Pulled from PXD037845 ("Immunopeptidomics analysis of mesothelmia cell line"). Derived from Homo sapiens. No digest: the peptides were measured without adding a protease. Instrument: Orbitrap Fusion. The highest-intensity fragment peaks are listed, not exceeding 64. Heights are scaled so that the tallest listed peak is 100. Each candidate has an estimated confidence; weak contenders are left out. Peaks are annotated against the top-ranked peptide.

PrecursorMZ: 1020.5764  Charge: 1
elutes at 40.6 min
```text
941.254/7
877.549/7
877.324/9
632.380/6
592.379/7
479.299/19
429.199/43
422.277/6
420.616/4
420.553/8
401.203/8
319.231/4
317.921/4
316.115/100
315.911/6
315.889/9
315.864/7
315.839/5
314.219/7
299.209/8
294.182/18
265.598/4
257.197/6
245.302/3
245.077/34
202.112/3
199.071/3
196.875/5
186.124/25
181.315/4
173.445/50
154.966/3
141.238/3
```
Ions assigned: y2+ (294.182), y3+ (422.277), y4+ (479.299), y5+ (592.379), b2+ (245.077), b3+ (316.115), b4+ (429.199), a4+ (401.203), int. GK (186.124), int. KK (257.197), int. IGK (299.209), int. GKK (314.219)
Call: DEALIGKKF
Chance of being right: 99%
Theoretical neutral mass: 1019.5651 Da
Precursor mass error: +3.9 ppm
Cleavages seen: 6 of 8
Organism: Homo sapiens
Neutral mass: 1019.569 Da
Stretches of unproven order: D1-E2, K8-F9